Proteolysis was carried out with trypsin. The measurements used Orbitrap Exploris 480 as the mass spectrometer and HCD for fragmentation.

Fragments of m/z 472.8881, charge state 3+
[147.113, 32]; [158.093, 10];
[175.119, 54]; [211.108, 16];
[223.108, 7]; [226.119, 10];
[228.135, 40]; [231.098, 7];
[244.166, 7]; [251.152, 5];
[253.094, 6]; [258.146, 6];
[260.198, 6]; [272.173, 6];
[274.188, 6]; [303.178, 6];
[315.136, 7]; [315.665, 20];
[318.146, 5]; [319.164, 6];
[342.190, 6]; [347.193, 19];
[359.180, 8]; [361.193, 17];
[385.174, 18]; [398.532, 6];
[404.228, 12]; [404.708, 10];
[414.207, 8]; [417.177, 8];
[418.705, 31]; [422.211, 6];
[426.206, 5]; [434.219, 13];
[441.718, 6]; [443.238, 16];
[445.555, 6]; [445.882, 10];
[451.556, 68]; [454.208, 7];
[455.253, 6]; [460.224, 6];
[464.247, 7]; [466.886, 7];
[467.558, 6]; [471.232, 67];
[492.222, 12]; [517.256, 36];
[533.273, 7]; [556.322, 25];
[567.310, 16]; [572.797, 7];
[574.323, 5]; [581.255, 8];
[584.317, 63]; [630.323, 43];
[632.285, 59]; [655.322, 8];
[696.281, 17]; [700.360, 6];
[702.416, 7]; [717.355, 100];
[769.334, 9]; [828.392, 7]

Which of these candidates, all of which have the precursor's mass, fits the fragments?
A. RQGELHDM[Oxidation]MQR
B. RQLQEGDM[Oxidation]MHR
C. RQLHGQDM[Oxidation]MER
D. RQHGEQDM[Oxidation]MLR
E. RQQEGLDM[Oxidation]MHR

A, that is, RQGELHDM[Oxidation]MQR.

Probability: 99%
Assignments: {"158.093": "y1-NH3", "175.119": "y1", "303.178": "y2", "342.190": "b3", "361.193": "b6++", "385.174": "y6-CH4SO++", "417.177": "y6++", "418.705": "b7++", "434.219": "y3", "443.238": "a4", "451.556": "prec-CH4SO+++", "454.208": "b4-NH3", "466.886": "prec-H2O+++", "471.232": "b4", "492.222": "b8++", "517.256": "y4-CH4SO", "556.322": "a5", "581.255": "y4", "584.317": "b5", "632.285": "y5-CH4SO", "696.281": "y5"}